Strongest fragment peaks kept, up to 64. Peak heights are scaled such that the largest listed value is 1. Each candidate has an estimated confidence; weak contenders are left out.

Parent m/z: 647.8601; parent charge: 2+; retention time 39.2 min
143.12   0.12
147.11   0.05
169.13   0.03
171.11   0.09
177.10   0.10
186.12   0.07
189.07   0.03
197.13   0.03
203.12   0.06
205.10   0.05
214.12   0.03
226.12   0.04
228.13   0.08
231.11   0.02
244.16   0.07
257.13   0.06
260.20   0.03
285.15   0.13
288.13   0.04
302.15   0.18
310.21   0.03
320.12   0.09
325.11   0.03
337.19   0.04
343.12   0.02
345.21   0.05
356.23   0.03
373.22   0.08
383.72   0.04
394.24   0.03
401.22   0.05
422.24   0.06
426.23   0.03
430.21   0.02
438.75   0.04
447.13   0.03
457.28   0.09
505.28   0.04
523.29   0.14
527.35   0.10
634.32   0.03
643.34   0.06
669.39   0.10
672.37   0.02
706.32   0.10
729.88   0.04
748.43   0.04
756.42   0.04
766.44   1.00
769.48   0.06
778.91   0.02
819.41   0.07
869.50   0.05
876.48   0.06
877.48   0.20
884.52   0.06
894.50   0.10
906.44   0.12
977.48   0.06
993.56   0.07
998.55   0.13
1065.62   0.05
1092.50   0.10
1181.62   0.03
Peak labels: 143.12 = a2, 147.11 = y1, 171.11 = b2, 203.12 = MV-CO internal, 226.12 = QP internal, 228.13 = VQ internal, 231.11 = MV internal, 244.16 = y2, 288.13 = GMV internal, 302.15 = b3, 345.21 = y3, 373.22 = a4, 383.72 = y7²⁺, 401.22 = b4, 422.24 = VQPP internal, 426.23 = PQVT internal, 438.75 = y8-H2O²⁺, 523.29 = PPQVT internal, 669.39 = y6, 748.43 = y7-H2O, 766.44 = y7, 876.48 = y8-H2O, 877.48 = y8-NH3, 894.50 = y8, 993.56 = y9, 1181.62 = y11
Hits: {"LGMVQPPQVTPK": "99%"}
PTMs: none | Chemical formula: C58H99N15O16S | Calculated monoisotopic mass: 1293.7115 Da | Precursor error: -4.5 ppm | Share of listed intensity explained: 58% | Cleavages seen: 9 of 11 | Residues the ladder does not order: P7-V9
Likely also present: GFDASLSEDDIK [z=2] - 205.10 = b2, 260.20 = y2, 320.12 = b3, 706.32 = y6, 819.41 = y7, 906.44 = y8, 977.48 = y9, 1092.50 = y10

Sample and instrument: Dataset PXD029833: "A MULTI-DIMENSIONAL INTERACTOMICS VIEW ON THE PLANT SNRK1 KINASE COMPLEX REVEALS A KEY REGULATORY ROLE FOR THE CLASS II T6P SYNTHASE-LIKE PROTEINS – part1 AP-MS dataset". The biological source of the sample is Arabidopsis thaliana. Protein digestion was performed with trypsin.